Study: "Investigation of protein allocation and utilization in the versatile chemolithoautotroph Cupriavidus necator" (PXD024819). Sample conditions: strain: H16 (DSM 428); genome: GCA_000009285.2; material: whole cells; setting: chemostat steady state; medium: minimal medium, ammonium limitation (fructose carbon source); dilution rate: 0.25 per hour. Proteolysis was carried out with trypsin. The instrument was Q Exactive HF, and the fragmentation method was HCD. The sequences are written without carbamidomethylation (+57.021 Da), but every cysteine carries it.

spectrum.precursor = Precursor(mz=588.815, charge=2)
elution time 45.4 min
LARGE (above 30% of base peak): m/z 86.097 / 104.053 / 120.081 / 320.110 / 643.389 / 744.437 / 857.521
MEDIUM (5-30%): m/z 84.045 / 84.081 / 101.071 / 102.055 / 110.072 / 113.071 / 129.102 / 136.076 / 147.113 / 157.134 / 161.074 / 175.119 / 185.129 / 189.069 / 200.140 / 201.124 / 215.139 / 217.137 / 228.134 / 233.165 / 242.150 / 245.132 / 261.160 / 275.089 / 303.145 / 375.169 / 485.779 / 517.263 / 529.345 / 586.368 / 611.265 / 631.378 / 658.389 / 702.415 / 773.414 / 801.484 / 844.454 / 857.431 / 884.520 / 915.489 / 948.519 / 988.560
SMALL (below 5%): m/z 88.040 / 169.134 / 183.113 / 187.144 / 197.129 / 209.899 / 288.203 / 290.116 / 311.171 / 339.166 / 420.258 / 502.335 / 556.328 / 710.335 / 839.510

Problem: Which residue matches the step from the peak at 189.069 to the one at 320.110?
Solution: Gap of 131.041 observed, consistent with residue mass 131.040 for methionine (M).

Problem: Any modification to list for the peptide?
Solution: Negative.

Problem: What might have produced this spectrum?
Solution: GMMLTGGGALLR, 0.99

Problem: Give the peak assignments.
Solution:
L/I immonium: 86.097
M immonium: 104.053
internal AL-CO: 157.134
a2: 161.074
y1: 175.119
internal AL: 185.129
internal LT-CO: 187.144
b2: 189.069
internal LT-H2O: 197.129
internal LT: 215.139
internal ML-CO: 217.137
internal GAL: 242.150
internal ML: 245.132
y2: 288.203
b3: 320.110
y9-H2O 2+: 420.258
y10-H2O 2+: 485.779
y5: 529.345
y6: 586.368
y7: 643.389
y8: 744.437
y9-H2O: 839.510
y9: 857.521
y10: 988.560
Looks chimeric with: FLAADAVELAR (2+, m/z 588.32): b2 261.160, y6 658.389, y7 773.414, y8 844.454, y9 915.489